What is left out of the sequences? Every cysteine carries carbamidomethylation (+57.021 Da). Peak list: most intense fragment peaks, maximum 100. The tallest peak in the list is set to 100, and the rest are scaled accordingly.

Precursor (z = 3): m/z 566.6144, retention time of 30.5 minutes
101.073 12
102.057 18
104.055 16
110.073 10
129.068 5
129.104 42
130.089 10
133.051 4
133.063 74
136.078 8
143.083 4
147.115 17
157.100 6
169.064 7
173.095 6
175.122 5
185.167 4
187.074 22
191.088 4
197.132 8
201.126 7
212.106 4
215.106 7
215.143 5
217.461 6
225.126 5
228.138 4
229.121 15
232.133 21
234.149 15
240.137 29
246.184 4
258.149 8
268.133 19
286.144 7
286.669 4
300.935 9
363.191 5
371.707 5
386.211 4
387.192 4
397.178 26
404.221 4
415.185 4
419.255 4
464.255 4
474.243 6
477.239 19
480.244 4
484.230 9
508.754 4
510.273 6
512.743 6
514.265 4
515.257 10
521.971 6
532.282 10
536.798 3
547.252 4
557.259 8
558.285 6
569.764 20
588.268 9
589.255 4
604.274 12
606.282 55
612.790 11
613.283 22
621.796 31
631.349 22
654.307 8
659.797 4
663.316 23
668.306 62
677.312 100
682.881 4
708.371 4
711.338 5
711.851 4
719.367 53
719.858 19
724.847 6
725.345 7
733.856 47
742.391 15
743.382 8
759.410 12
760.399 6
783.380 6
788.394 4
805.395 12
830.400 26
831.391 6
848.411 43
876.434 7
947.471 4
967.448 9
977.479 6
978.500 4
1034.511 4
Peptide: GRVEGMEAHGNSQIVN (90%)
Formula: C68H112N24O25S | Theoretical neutral mass: 1696.7951 Da | Intensity explained: 39% | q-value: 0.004 | Neutral mass: 1696.821 Da
Annotated peaks:
133.063 → y1
232.133 → y2
830.400 → b8
967.448 → b9
484.230 → b9^2+
512.743 → b10^2+
569.764 → b11^2+
613.283 → b12^2+
677.312 → b13^2+
733.856 → b14^2+
215.106 → y2-17
604.274 → b12-18^2+
668.306 → b13-18^2+
724.847 → b14-18^2+
725.345 → b14-17^2+
268.133 → internal VEG-18
286.144 → internal VEG
101.073 → Imm-Q
102.057 → Imm-E
104.055 → Imm-M
110.073 → Imm-H

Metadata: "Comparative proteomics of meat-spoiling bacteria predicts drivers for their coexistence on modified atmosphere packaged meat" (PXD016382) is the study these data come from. Sample conditions: material: bacterial cells; medium: meat simulation medium; time: exponential growth phase. Protease for the digest: trypsin. MS instrument: Q Exactive HF-X | fragmentation: HCD.